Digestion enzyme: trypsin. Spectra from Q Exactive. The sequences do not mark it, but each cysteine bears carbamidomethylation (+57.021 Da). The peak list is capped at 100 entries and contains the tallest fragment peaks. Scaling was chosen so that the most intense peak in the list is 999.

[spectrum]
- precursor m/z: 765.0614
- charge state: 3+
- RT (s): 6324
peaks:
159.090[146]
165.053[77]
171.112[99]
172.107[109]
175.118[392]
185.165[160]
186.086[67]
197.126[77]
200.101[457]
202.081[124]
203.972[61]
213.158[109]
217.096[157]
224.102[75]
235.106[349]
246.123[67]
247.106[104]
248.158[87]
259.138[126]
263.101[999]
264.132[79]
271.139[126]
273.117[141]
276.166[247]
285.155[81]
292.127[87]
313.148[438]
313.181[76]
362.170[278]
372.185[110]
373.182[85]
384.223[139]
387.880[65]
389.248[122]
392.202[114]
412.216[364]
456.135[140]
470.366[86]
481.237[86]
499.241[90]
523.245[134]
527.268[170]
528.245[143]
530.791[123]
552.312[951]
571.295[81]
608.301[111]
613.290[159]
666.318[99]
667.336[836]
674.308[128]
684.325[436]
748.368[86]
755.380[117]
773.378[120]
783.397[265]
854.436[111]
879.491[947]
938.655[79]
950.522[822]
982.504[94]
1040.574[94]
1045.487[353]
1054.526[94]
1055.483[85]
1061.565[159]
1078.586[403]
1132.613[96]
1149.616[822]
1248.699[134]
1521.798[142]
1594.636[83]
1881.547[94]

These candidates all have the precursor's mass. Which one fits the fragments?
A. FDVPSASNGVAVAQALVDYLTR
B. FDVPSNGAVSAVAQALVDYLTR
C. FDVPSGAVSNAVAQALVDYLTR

Chosen: C (FDVPSGAVSNAVAQALVDYLTR).

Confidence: almost certain, 99%
Matched peaks:
internal AV: 171.11
internal AQ-CO: 172.11
y1: 175.12
internal LV-CO: 185.17
internal NA: 186.09
internal VP: 197.13
internal AQ: 200.10
internal SN: 202.08
internal LV: 213.16
a2: 235.11
y2-NH3: 259.14
b2: 263.10
internal AQA: 271.14
internal SNA: 273.12
y2: 276.17
internal NAV: 285.16
internal PSGA: 313.15
b3: 362.17
internal AVSN: 372.19
internal AQAL: 384.22
y3: 389.25
internal PSGAV: 412.22
b5-H2O: 528.25
y9-H2O^2: 530.79
y4: 552.31
y5: 667.34
b7: 674.31
b8: 773.38
y7: 879.49
y8: 950.52
b11: 1045.49
y9-NH3: 1061.57
y9: 1078.59
y10: 1149.62
y11: 1248.70